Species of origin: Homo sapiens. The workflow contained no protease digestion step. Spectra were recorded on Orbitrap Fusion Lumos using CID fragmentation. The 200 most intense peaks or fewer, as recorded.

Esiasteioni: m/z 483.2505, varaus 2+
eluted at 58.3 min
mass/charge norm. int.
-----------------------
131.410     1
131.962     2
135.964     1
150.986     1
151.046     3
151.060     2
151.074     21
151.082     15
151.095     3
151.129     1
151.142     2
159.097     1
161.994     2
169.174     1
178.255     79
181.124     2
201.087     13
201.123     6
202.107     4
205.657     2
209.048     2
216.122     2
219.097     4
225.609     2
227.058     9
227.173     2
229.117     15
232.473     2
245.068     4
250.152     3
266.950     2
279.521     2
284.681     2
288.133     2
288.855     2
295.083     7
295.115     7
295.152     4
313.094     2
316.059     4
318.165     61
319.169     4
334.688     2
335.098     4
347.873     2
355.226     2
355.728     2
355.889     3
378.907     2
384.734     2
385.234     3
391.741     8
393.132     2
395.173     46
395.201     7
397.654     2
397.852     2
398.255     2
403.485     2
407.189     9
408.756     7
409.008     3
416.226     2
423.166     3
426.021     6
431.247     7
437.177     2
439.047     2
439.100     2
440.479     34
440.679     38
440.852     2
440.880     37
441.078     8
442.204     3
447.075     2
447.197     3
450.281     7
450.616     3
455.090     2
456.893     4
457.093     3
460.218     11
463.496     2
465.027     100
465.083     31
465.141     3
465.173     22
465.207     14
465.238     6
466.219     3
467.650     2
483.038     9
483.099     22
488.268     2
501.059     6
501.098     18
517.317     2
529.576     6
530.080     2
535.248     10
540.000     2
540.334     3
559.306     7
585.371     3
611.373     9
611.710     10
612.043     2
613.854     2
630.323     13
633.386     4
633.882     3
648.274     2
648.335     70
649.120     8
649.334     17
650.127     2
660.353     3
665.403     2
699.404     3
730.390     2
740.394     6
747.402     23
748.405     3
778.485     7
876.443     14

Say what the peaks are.
219.097: y2 +EA
318.165: y3 +V
431.247: y4 +I
488.268: y5 +G
559.306: y6 +A
660.353: y7 +T
407.189: b4
535.248: b6 +AG
648.335: b7 +I
747.402: b8 +V
876.443: b9 +E
201.087: y2-H2O
288.133: b3-H2O
460.218: b5-H2O
630.323: b7-H2O
319.169: y3 13C
649.334: b7 13C
748.405: b8 13C

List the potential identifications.
1. ASFTAGIVEA, confident, 99%

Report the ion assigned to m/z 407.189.
m/z 407.189 is b4: the first 4 residues (ASFT), charge 1+.